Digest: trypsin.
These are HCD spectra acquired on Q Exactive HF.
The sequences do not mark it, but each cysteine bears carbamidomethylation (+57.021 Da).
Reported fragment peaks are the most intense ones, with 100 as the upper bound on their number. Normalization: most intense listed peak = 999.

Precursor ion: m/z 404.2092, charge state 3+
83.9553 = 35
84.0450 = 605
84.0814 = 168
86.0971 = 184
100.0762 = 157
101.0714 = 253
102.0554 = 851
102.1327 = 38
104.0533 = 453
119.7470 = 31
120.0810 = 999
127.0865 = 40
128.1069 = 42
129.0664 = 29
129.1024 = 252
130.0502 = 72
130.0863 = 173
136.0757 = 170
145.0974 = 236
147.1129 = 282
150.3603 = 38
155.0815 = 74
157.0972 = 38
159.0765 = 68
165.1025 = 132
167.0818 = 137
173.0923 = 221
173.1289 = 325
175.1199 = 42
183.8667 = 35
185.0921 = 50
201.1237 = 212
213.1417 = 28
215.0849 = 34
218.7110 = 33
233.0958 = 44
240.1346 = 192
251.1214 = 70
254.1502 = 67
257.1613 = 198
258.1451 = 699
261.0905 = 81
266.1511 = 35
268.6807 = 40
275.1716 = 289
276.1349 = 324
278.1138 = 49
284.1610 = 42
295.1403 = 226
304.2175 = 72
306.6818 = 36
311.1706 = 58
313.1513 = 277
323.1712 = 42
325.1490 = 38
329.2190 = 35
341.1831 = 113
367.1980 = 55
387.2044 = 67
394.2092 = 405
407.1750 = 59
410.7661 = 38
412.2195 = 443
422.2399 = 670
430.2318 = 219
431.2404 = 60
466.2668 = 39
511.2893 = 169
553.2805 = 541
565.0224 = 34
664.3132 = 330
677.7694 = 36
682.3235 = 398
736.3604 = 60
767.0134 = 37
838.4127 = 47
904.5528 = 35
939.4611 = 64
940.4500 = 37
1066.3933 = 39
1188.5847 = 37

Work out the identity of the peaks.
  84.0450 E-H2O immonium
  84.0814 K-NH3 immonium
  101.0714 Q immonium
  102.0554 E immonium
  104.0533 M immonium
  120.0810 F immonium
  129.1024 y1-H2O
  130.0863 y1-NH3
  145.0974 a2
  147.1129 y1
  155.0815 b2-H2O
  157.0972 int. GV
  159.0765 int. TG
  173.0923 b2
  173.1289 int. TV-CO
  201.1237 int. TV
  233.0958 int. EM-CO
  254.1502 b3-H2O
  257.1613 y2-H2O
  258.1451 y2-NH3
  261.0905 int. EM
  275.1716 y2
  276.1349 int. FQ
  407.1750 int. MFQ
  412.2195 b5-H2O
  422.2399 y3
  430.2318 b5
  511.2893 b6-H2O
  553.2805 y4
  664.3132 y5-H2O
  682.3235 y5
  838.4127 y7
  939.4611 y8

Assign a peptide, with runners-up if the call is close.
* ATVTGVEMFQK (99%)

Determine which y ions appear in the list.
y1, y2, y3, y4, y5, y7 and y8.

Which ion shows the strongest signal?
What appears at m/z 120.0810 is F immonium, namely the immonium ion of phenylalanine.

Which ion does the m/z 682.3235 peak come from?
m/z 682.3235 is assigned as y5, that is, the last 5 residues (EMFQK), charge 1+.